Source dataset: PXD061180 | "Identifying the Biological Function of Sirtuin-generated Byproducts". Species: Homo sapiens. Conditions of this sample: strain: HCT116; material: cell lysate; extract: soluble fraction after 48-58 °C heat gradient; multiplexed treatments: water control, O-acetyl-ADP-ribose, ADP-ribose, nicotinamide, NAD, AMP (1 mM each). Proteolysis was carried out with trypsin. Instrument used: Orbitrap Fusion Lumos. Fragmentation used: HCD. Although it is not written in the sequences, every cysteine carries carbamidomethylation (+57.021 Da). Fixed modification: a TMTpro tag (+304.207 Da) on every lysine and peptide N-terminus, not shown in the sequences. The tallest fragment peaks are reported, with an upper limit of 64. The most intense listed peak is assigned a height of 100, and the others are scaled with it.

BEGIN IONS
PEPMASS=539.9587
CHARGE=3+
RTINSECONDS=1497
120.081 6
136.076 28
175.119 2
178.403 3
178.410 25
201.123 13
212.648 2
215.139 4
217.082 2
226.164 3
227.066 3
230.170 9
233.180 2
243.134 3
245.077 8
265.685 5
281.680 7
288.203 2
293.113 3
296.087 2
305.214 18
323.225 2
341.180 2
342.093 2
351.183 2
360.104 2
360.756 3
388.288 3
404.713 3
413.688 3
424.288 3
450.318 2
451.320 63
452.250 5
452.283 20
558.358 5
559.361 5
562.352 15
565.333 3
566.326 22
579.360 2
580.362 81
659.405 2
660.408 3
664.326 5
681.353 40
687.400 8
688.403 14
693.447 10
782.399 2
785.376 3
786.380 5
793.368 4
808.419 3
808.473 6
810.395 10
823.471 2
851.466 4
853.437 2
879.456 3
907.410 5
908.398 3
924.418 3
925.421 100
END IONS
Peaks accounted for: 120.081 is Imm-F, 215.139 is internal IE-CO, 217.082 is internal DE-CO, 226.164 is y1(2+), 227.066 is internal DE-H2O, 243.134 is internal IE, 245.077 is internal DE, 281.680 is y2-H2O(2+), 305.214 is cleaved tag, 342.093 is internal DED-H2O, 360.104 is internal DED, 424.288 is a1, 451.320 is y1, 452.283 is b1, 562.352 is y2-H2O, 566.326 is b2, 580.362 is y2, 664.326 is b3-NH3, 681.353 is b3, 693.447 is y3, 782.399 is a4, 793.368 is b4-NH3, 808.473 is y4, 810.395 is b4, 907.410 is b5-H2O, 908.398 is b5-NH3, 925.421 is b5
Best match: FNDEDIEK
P(correct): 0.99
Formula: C59[13C]14H114N12[15N]4O24 | Precursor mass error: -0.0 ppm | Matched intensity: 70% | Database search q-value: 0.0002 | Protein: Ubiquitin carboxyl-terminal hydrolase 48 (USP48, Q86UV5) | Protein positions: 369-376 | Organism: Homo sapiens